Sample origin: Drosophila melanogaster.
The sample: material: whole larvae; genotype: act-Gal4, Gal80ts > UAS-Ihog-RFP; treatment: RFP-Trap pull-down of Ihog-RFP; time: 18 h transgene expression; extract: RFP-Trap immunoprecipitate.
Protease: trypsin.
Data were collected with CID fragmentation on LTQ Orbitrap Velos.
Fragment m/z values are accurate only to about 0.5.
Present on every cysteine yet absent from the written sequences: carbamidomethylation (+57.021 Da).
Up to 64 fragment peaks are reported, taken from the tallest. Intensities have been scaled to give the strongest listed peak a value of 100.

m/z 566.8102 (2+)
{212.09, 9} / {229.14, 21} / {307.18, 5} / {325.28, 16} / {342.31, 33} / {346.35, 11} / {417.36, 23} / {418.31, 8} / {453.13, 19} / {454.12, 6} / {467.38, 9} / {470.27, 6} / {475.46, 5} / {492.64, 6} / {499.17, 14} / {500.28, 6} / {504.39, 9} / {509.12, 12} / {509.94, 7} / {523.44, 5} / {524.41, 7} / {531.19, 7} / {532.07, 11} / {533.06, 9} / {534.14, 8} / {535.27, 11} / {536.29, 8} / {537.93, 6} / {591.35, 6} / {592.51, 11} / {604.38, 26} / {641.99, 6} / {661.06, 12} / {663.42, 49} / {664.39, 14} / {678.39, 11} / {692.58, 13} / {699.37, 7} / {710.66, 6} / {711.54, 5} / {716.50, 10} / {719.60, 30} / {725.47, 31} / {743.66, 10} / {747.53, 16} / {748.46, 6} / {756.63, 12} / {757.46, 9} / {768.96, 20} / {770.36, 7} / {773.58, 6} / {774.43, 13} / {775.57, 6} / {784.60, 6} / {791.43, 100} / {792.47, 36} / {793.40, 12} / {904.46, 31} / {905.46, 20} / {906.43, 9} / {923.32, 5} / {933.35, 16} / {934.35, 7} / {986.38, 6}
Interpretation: NNIQVFAAQK (0.99)
Mods: none | Calculated monoisotopic mass: 1131.6037 Da | Matched intensity: 50% | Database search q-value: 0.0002 | Source protein: Acyl-coenzyme A oxidase (Acox3, B7Z028) | Protein's organism: Drosophila melanogaster | Measured neutral mass: 1131.606 Da
Matched peaks:
212.09,b2-NH3
229.14,b2
325.28,b3-NH3
342.31,b3
346.35,y3
417.36,y4
418.31,y4 M+1
453.13,b4-NH3 or y8^2
470.27,b4
663.42,y6
664.39,y6 M+1
699.37,b6-NH3
716.50,b6
770.36,b7-NH3
774.43,y7-NH3
775.57,y7-NH3 M+1
791.43,y7
792.47,y7 M+1
904.46,y8
905.46,y8 M+1
986.38,b9